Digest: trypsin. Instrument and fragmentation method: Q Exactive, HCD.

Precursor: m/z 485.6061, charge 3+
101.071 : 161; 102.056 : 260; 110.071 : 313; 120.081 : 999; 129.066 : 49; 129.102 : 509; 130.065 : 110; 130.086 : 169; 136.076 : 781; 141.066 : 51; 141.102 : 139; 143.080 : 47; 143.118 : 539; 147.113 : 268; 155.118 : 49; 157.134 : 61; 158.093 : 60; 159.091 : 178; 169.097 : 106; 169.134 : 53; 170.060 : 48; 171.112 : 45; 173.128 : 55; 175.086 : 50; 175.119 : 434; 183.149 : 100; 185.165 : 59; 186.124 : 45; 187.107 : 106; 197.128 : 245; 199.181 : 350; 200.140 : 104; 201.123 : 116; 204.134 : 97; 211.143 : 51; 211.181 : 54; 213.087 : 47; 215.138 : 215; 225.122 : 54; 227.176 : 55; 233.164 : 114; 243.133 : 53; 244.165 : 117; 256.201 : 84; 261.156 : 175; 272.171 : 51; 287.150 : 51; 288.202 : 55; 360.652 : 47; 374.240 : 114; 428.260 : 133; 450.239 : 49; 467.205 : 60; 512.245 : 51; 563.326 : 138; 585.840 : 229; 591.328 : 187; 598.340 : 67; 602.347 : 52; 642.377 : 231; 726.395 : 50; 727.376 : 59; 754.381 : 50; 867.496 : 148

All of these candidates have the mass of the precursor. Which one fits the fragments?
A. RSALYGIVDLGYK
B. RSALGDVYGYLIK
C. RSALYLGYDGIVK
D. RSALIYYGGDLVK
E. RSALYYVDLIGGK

Pick E, RSALYYVDLIGGK.

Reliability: confident
Matched peaks:
y1: 147.113
y2: 204.134
y3: 261.156
y4: 374.240
y5(2+): 244.165
y6: 602.347
b3(2+): 158.093
b4: 428.260
b5: 591.328
b6: 754.381
y1-H2O: 129.102
y1-NH3: 130.086
y2-H2O: 186.124
y2-NH3: 187.107
a5: 563.326
a6: 726.395
Y immonium: 136.076